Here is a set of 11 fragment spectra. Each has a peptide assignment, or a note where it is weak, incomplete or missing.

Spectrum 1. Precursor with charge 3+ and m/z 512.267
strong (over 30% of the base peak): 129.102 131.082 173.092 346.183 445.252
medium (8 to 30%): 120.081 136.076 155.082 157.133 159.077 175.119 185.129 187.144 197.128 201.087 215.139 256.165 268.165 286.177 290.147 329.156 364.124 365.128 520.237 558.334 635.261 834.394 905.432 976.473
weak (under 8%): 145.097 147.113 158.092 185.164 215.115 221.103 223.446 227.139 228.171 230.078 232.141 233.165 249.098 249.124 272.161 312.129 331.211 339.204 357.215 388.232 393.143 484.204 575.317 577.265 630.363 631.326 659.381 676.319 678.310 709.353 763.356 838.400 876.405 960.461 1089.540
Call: SALTAIAAAKDTEDR isolated at M+2 (confidence 90%)
Mods: none
Chemical formula: C63H109N19O25
From protein: Eukaryotic translation initiation factor 3 subunit F (BJF96_g1488, A0A2J8CRV8)
Location: 197-211
Neutral mass: 1533.779 Da (M+2 peak)
Annotation:
| m/z | ion |
|---|---|
| 175.119 | y1 |
| 290.147 | y2 |
| 520.237 | y4 |
| 635.261 | y5 |
| 763.356 | y6 |
| 834.394 | y7 |
| 905.432 | y8 |
| 976.473 | y9 |
| 1089.540 | y10 |
| 631.326 | y12++ |
| 159.077 | b2 |
| 272.161 | b3 |
| 158.092 | y1-NH3 |
| 131.082 | a2 |
| 256.165 | int(AIA) |
| 268.165 | int(ALT-H2O) |
| 286.177 | int(ALT) |
| 357.215 | int(ALTA) |

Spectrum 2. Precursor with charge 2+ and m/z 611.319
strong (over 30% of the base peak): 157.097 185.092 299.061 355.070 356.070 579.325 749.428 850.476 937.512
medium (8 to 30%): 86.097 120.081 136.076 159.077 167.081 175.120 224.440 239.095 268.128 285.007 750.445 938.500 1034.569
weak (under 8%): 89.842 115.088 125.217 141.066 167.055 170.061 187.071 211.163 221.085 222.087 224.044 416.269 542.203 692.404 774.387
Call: ADPSTGLYQLR isolated at M+1 (confidence 99%)
Mods: none
Chemical formula: C53H85N15O18
From protein: Phosphatidylserine decarboxylase proenzyme 2 (PSD2, A0AA44WQ11)
Location: 424-434
Neutral mass: 1220.623 Da (M+1 peak)
Annotation:
| m/z | ion |
|---|---|
| 175.120 | y1 |
| 416.269 | y3 |
| 579.325 | y4 |
| 692.404 | y5 |
| 749.428 | y6 |
| 850.476 | y7 |
| 937.512 | y8 |
| 1034.569 | y9 |
| 187.071 | b2 |
| 159.077 | a2 |
| 86.097 | Imm-L/I |
| 136.076 | Imm-Y |

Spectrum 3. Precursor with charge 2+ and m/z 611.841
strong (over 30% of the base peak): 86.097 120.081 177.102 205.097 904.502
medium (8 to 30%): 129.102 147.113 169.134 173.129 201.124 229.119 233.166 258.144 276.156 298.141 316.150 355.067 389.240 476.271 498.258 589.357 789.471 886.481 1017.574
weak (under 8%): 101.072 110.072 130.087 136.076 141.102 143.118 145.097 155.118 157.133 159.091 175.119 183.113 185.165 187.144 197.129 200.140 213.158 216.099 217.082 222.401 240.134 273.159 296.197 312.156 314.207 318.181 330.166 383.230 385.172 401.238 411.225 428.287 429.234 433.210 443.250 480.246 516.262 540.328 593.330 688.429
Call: GFIDTVLSIEK isolated at M+1 (confidence 99%)
Mods: none
Chemical formula: C56H92N12O18
Neutral mass: 1221.667 Da (M+1 peak)
Annotation:
| m/z | ion |
|---|---|
| 147.113 | y1 |
| 276.156 | y2 |
| 389.240 | y3 |
| 476.271 | y4 |
| 589.357 | y5 |
| 688.429 | y6 |
| 789.471 | y7 |
| 904.502 | y8 |
| 1017.574 | y9 |
| 205.097 | b2 |
| 318.181 | b3 |
| 433.210 | b4 |
| 129.102 | y1-H2O |
| 130.087 | y1-NH3 |
| 258.144 | y2-H2O |
| 886.481 | y8-H2O |
| 177.102 | a2 |
| 173.129 | int(TV-CO) |
| 183.113 | int(TV-H2O) |
| 185.165 | int(VL-CO) |
| 201.124 | int(TV) |
| 213.158 | int(VL) |
| 217.082 | int(DT) |
| 229.119 | int(ID) |
| 296.197 | int(TVL-H2O) |
| 298.141 | int(DTV-H2O) |
| 312.156 | int(IDT-H2O) |
| 314.207 | int(TVL) |
| 316.150 | int(DTV) |
| 330.166 | int(IDT) |
| 401.238 | int(TVLS) |
| 429.234 | int(IDTV) |
| 443.250 | int(LSIE) |
| 86.097 | Imm-L/I |
| 120.081 | Imm-F |

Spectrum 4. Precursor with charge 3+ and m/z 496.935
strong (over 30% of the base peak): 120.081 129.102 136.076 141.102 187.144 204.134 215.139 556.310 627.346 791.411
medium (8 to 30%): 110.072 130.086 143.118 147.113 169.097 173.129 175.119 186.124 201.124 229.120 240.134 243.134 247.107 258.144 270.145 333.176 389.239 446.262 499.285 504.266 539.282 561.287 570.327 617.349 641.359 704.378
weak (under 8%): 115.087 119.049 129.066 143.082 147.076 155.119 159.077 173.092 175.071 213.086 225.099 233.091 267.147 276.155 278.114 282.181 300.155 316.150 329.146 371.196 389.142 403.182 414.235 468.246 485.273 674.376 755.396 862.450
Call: (cam)-KLDAAAASSLDLEK (confidence 75%)
Neutral mass: 1487.783 Da
Annotation:
| m/z | ion |
|---|---|
| 147.113 | y1 |
| 276.155 | y2 |
| 389.239 | y3 |
| 504.266 | y4 |
| 617.349 | y5 |
| 704.378 | y6 |
| 791.411 | y7 |
| 862.450 | y8 |
| 186.124 | b1 |
| 414.235 | b3 |
| 485.273 | b4 |
| 556.310 | b5 |
| 627.346 | b6 |
| 129.102 | y1-H2O |
| 130.086 | y1-NH3 |
| 258.144 | y2-H2O |
| 282.181 | b2-NH3 |
| 141.102 | b2-H2O++ |
| 468.246 | b4-NH3 |
| 539.282 | b5-NH3 |
| 270.145 | b5-NH3++ |
| 300.155 | int(LDA) |
| 316.150 | int(SLD) |
| 329.146 | int(DAAA) |
| 403.182 | int(SSLD) |

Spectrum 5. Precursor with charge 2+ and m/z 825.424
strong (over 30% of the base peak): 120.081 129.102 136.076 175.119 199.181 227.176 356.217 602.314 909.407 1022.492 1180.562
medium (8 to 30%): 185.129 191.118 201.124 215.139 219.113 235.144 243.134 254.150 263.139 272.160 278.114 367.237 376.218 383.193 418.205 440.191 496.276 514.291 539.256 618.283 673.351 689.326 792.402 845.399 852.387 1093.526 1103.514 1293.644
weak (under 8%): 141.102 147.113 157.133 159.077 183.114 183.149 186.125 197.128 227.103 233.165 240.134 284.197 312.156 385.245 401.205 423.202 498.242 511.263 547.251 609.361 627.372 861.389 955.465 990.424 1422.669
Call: ILELSALGYAAEGADR isolated at M+1 (confidence 90%)
Mods: none
Chemical formula: C72H117N19O25
Neutral mass: 1648.833 Da (M+1 peak)
Annotation:
| m/z | ion |
|---|---|
| 175.119 | y1 |
| 418.205 | y4 |
| 547.251 | y5 |
| 618.283 | y6 |
| 689.326 | y7 |
| 852.387 | y8 |
| 909.407 | y9 |
| 1022.492 | y10 |
| 1093.526 | y11 |
| 1180.562 | y12 |
| 1293.644 | y13 |
| 227.176 | b2 |
| 356.217 | b3 |
| 627.372 | b6 |
| 609.361 | b6-H2O |
| 199.181 | a2 |
| 157.133 | int(AL-CO) |
| 159.077 | int(SA) |
| 183.114 | int(LS-H2O) |
| 185.129 | int(AL) |
| 201.124 | int(LS) |
| 215.139 | int(LE-CO) |
| 243.134 | int(LE) |
| 254.150 | int(LSA-H2O) |
| 272.160 | int(LSA) |
| 385.245 | int(LSAL) |
| 401.205 | int(ELSA) |
| 136.076 | Imm-Y |

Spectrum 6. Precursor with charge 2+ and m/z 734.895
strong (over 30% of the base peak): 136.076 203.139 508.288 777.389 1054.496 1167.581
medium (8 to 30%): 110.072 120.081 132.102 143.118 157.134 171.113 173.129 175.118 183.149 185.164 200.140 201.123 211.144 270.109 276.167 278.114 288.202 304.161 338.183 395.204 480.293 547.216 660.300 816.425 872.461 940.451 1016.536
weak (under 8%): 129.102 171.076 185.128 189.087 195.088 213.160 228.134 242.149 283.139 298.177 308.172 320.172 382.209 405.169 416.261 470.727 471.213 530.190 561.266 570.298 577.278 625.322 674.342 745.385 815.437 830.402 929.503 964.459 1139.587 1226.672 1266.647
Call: SLHGLPGDYNLVAL (confidence 99%)
Mods: none
Chemical formula: C67H105N17O20
From protein: Pyruvate decarboxylase (BJF96_g10023, A0A2J8D0J1)
Location: 30-43
Neutral mass: 1467.775 Da
Peptide ends: one end was not made by the enzyme
Annotation:
| m/z | ion |
|---|---|
| 132.102 | y1 |
| 203.139 | y2 |
| 201.123 | b2 |
| 338.183 | b3 |
| 395.204 | b4 |
| 508.288 | b5 |
| 777.389 | b8 |
| 940.451 | b9 |
| 470.727 | b9++ |
| 1054.496 | b10 |
| 1167.581 | b11 |
| 1266.647 | b12 |
| 185.128 | y2-H2O |
| 320.172 | b3-H2O |
| 173.129 | a2 |
| 480.293 | a5 |
| 1139.587 | a11 |
| 143.118 | int(GL-CO) |
| 171.113 | int(GL) |
| 183.149 | int(LP-CO) |
| 185.164 | int(LV-CO) |
| 195.088 | int(HG) |
| 200.140 | int(NL-CO) |
| 211.144 | int(LP) |
| 213.160 | int(LV) |
| 228.134 | int(NL) |
| 270.109 | int(PGD) |
| 278.114 | int(YN) |
| 308.172 | int(LHG) |
| 547.216 | int(PGDYN) |
| 660.300 | int(PGDYNL) |
| 110.072 | Imm-H |
| 136.076 | Imm-Y |

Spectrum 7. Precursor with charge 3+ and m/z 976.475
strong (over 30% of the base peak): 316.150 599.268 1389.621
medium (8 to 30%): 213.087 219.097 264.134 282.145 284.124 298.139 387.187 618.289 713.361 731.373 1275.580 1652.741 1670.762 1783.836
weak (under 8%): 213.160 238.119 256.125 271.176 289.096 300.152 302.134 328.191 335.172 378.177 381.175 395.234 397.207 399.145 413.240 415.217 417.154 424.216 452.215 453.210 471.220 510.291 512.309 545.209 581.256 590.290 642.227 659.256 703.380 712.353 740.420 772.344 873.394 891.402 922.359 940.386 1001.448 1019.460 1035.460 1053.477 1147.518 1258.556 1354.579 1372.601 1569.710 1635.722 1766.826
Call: AGGLGDFIC(cam)QQQNPTTIVIDSLPDAPAE (confidence 90%)
Mods: carbamidomethylation on C9
Chemical formula: C126H199N33O45S
From protein: Effector protein PevD1 (PevD1, G0Y276)
Location: 127-154
Neutral mass: 2926.403 Da
Peptide ends: one end was not made by the enzyme
Annotation:
| m/z | ion |
|---|---|
| 219.097 | y2 |
| 316.150 | y3 |
| 387.187 | y4 |
| 599.268 | y6 |
| 712.353 | y7 |
| 471.220 | b6 |
| 618.289 | b7 |
| 731.373 | b8 |
| 891.402 | b9 |
| 1019.460 | b10 |
| 1147.518 | b11 |
| 1275.580 | b12 |
| 1389.621 | b13 |
| 298.139 | y3-H2O |
| 581.256 | y6-H2O |
| 453.210 | b6-H2O |
| 713.361 | b8-H2O |
| 873.394 | b9-H2O |
| 1001.448 | b10-H2O |
| 1258.556 | b12-NH3 |
| 1372.601 | b13-NH3 |
| 1569.710 | b15-H2O |
| 1670.762 | b16-H2O |
| 1783.836 | b17-H2O |
| 590.290 | a7 |
| 703.380 | a8 |
| 213.087 | int(PD) |
| 213.160 | int(IV) |
| 284.124 | int(PDA) |
| 289.096 | int(C(cam)Q) |
| 381.175 | int(PDAP) |
| 397.207 | int(LPDA) |
| 413.240 | int(PTTI) |
| 415.217 | int(VIDS) |
| 417.154 | int(C(cam)QQ) |
| 452.215 | int(PDAPA) |
| 512.309 | int(PTTIV) |
| 545.209 | int(C(cam)QQQ) |

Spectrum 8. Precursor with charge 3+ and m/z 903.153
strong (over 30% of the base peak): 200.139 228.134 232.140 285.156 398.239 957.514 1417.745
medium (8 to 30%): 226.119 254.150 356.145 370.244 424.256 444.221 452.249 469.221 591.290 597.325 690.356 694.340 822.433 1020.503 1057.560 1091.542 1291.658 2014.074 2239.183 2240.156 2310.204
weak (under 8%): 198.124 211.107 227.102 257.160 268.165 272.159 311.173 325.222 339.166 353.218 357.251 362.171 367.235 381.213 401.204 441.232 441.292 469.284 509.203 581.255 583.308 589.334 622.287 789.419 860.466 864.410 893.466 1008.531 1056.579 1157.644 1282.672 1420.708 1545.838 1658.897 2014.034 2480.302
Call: (cam)-GLGLAPQPEELKPYTVPAVVFPDGR (confidence 65%)
Neutral mass: 2706.437 Da
Annotation:
| m/z | ion |
|---|---|
| 232.140 | y2 |
| 444.221 | y4 |
| 591.290 | y5 |
| 690.356 | y6 |
| 789.419 | y7 |
| 860.466 | y8 |
| 957.514 | y9 |
| 1056.579 | y10 |
| 1157.644 | y11 |
| 1417.745 | y13 |
| 1545.838 | y14 |
| 1658.897 | y15 |
| 2014.074 | y18 |
| 2239.183 | y20 |
| 2310.204 | y21 |
| 2480.302 | y23 |
| 228.134 | b2 |
| 285.156 | b3 |
| 398.239 | b4 |
| 469.284 | b5 |
| 200.139 | a2 |
| 257.160 | a3 |
| 370.244 | a4 |
| 198.124 | int(PQ-CO) |
| 226.119 | int(PQ) |
| 227.102 | int(PE) |
| 268.165 | int(VPA) |
| 356.145 | int(PEE) |
| 362.171 | int(PYT) |
| 367.235 | int(VPAV) |
| 581.255 | int(PQPEE) |
| 597.325 | int(PEELK) |
| 694.340 | int(PQPEEL) |

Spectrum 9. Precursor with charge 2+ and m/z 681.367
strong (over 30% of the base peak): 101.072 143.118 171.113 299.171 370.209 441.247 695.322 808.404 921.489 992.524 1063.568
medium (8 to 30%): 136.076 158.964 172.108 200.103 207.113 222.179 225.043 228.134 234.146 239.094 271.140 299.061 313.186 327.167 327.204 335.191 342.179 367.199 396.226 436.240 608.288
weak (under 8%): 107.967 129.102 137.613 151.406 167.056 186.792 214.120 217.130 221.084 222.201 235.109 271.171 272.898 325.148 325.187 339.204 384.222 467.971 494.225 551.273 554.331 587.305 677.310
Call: AVQAAILSGDTTSK (confidence 99%)
Mods: none
Chemical formula: C57H100N16O22
From protein: Hsp70-like protein (BJF96_g302, A0A2J8E5I6)
Location: 375-388
Neutral mass: 1360.719 Da
Peptide ends: one end was not made by the enzyme
Annotation:
| m/z | ion |
|---|---|
| 234.146 | y2 |
| 335.191 | y3 |
| 436.240 | y4 |
| 551.273 | y5 |
| 608.288 | y6 |
| 695.322 | y7 |
| 808.404 | y8 |
| 921.489 | y9 |
| 992.524 | y10 |
| 1063.568 | y11 |
| 171.113 | b2 |
| 299.171 | b3 |
| 370.209 | b4 |
| 441.247 | b5 |
| 554.331 | b6 |
| 129.102 | y1-H2O |
| 677.310 | y7-H2O |
| 587.305 | y12-H2O++ |
| 143.118 | a2 |
| 172.108 | int(QA-CO) |
| 200.103 | int(QA) |
| 228.134 | int(VQ) |
| 271.140 | int(QAA) |
| 384.222 | int(QAAI) |
| 101.072 | Imm-Q |

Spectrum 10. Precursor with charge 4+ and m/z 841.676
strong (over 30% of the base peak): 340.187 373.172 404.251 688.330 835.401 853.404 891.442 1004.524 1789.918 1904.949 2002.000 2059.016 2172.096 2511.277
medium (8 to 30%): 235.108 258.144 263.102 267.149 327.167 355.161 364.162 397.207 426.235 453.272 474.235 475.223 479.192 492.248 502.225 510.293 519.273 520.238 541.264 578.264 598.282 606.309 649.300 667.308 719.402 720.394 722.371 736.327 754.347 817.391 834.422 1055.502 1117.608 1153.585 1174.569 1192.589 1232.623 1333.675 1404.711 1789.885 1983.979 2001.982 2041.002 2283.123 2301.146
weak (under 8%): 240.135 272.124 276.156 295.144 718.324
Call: TGVDFFSVPIELGPN(deam)GAEKATDILGDLSDKEK (confidence 95%)
Mods: deamidation on N15
Chemical formula: C149H235N35O53
Neutral mass: 3362.675 Da
Annotation:
| m/z | ion |
|---|---|
| 276.156 | y2 |
| 404.251 | y3 |
| 519.273 | y4 |
| 606.309 | y5 |
| 834.422 | y7 |
| 891.442 | y8 |
| 1004.524 | y9 |
| 1117.608 | y10 |
| 1232.623 | y11 |
| 1333.675 | y12 |
| 1404.711 | y13 |
| 1789.918 | y17 |
| 1904.949 | y18 |
| 2002.000 | y19 |
| 2059.016 | y20 |
| 2172.096 | y21 |
| 2301.146 | y22 |
| 2511.277 | y24 |
| 258.144 | b3 |
| 373.172 | b4 |
| 520.238 | b5 |
| 667.308 | b6 |
| 754.347 | b7 |
| 853.404 | b8 |
| 1192.589 | b11 |
| 295.144 | y5-NH3++ |
| 817.391 | y7-NH3 |
| 1983.979 | y19-H2O |
| 2041.002 | y20-H2O |
| 2283.123 | y22-H2O |
| 240.135 | b3-H2O |
| 355.161 | b4-H2O |
| 502.225 | b5-H2O |
| 649.300 | b6-H2O |
| 736.327 | b7-H2O |
| 835.401 | b8-H2O |
| 1174.569 | b11-H2O |
| 492.248 | a5 |
| 235.108 | int(FS) |
| 263.102 | int(DF) |
| 272.124 | int(GVD) |
| 340.187 | int(PIE) |
| 397.207 | int(ELGP) |
| 453.272 | int(PIEL) |
| 510.293 | int(PIELG) |
| 598.282 | int(PN(deam)GAEK) |

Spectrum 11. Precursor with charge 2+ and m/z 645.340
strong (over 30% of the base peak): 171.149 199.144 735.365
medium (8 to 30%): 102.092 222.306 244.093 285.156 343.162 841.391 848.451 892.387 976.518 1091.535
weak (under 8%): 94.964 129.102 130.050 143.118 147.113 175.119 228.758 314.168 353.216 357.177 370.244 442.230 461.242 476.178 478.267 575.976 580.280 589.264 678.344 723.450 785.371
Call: VVDGAIGAEW(diox)LK (confidence 90%)
Mods: dioxidation on W10
Chemical formula: C58H92N14O19
From protein: Acetyltransferase component of pyruvate dehydrogenase complex (BJF96_g5500, A0A366Q4P0)
Location: 433-444
Neutral mass: 1288.665 Da
Annotation:
| m/z | ion |
|---|---|
| 147.113 | y1 |
| 478.267 | y3 |
| 678.344 | y5 |
| 735.365 | y6 |
| 848.451 | y7 |
| 976.518 | y9 |
| 1091.535 | y10 |
| 199.144 | b2 |
| 314.168 | b3 |
| 442.230 | b5 |
| 129.102 | y1-H2O |
| 461.242 | y3-NH3 |
| 171.149 | a2 |
| 244.093 | int(DGA) |
| 343.162 | int(VDGA) |
| 357.177 | int(DGAI) |
| 476.178 | int(GAEW(diox)) |

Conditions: Origin (species): Verticillium dahliae JR2. The study examines how the transcription factor Vta3 of the tomato wilt fungus Verticillium dahliae controls virulence genes and the regulator Mtf1. For proteomics, GFP-Trap pull-downs from the wild type, a free-GFP strain and a Vta3-GFP strain tested whether Mtf1 co-purifies with Vta3. Mycelium grown 5 days in potato dextrose medium; protein extraction, GFP-Trap agarose pull-down, chloroform-methanol extraction, trypsin digest with RapiGest, StageTip cleanup; nanoLC-MS/MS on Q Exactive HF (HCD), MaxQuant/Perseus label-free analysis. The protease used was trypsin. The instrument used was Q Exactive HF. Charge deconvolution was applied to those fragments whose charge was readable.